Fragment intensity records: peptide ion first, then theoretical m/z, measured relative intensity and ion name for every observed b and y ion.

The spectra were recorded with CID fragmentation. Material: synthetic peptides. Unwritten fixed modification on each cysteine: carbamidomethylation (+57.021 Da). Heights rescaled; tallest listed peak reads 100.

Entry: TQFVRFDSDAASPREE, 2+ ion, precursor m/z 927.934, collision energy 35
moz:377.182, y:3, annotation:b(3)+
moz:530.257, y:8, annotation:y(4)+
moz:584.275, y:1, annotation:b(10)++
moz:612.262, y:2, annotation:y(11)++
moz:617.289, y:7, annotation:y(5)+
moz:632.352, y:5, annotation:b(5)+
moz:688.326, y:5, annotation:y(6)+
moz:690.313, y:2, annotation:y(12)++
moz:739.847, y:2, annotation:y(13)++
moz:759.363, y:98, annotation:y(7)+
moz:779.420, y:2, annotation:b(6)+
moz:789.887, y:13, annotation:b(14)++
moz:813.381, y:6, annotation:y(14)++
moz:854.408, y:16, annotation:b(15)++
moz:874.390, y:8, annotation:y(8)+
moz:877.411, y:6, annotation:y(15)++
moz:894.447, y:66, annotation:b(7)+
moz:961.422, y:53, annotation:y(9)+
moz:981.479, y:2, annotation:b(8)+
moz:1076.449, y:3, annotation:y(10)+
moz:1096.506, y:100, annotation:b(9)+
moz:1167.543, y:6, annotation:b(10)+
moz:1223.517, y:9, annotation:y(11)+
moz:1238.580, y:6, annotation:b(11)+
moz:1325.612, y:13, annotation:b(12)+

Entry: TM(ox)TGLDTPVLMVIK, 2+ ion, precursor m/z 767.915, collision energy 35
moz:249.090, y:16, annotation:b(2)+
moz:260.197, y:5, annotation:y(2)+
moz:350.138, y:9, annotation:b(3)+
moz:359.265, y:11, annotation:y(3)+
moz:407.159, y:4, annotation:b(4)+
moz:490.306, y:15, annotation:y(4)+
moz:520.244, y:15, annotation:b(5)+
moz:603.390, y:13, annotation:y(5)+
moz:635.271, y:42, annotation:b(6)+
moz:643.873, y:7, annotation:y(12)++
moz:702.458, y:2, annotation:y(6)+
moz:717.391, y:4, annotation:y(13)++
moz:736.318, y:40, annotation:b(7)+
moz:799.511, y:60, annotation:y(7)+
moz:900.559, y:60, annotation:y(8)+
moz:932.439, y:5, annotation:b(9)+
moz:1015.586, y:100, annotation:y(9)+
moz:1045.523, y:9, annotation:b(10)+
moz:1128.670, y:20, annotation:y(10)+
moz:1176.564, y:11, annotation:b(11)+
moz:1185.691, y:38, annotation:y(11)+
moz:1275.632, y:11, annotation:b(12)+
moz:1286.739, y:93, annotation:y(12)+
moz:1388.716, y:7, annotation:b(13)+

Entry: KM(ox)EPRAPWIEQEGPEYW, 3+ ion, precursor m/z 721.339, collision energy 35
moz:368.160, y:7, annotation:y(2)+
moz:563.297, y:7, annotation:b(9)++
moz:594.256, y:4, annotation:y(4)+
moz:627.819, y:4, annotation:b(10)++
moz:651.277, y:7, annotation:y(5)+
moz:691.848, y:11, annotation:b(11)++
moz:756.369, y:15, annotation:b(12)++
moz:780.320, y:4, annotation:y(6)+
moz:784.880, y:15, annotation:b(13)++
moz:830.891, y:4, annotation:y(13)++
moz:897.928, y:67, annotation:b(15)++
moz:908.378, y:4, annotation:y(7)+
moz:979.459, y:100, annotation:b(16)++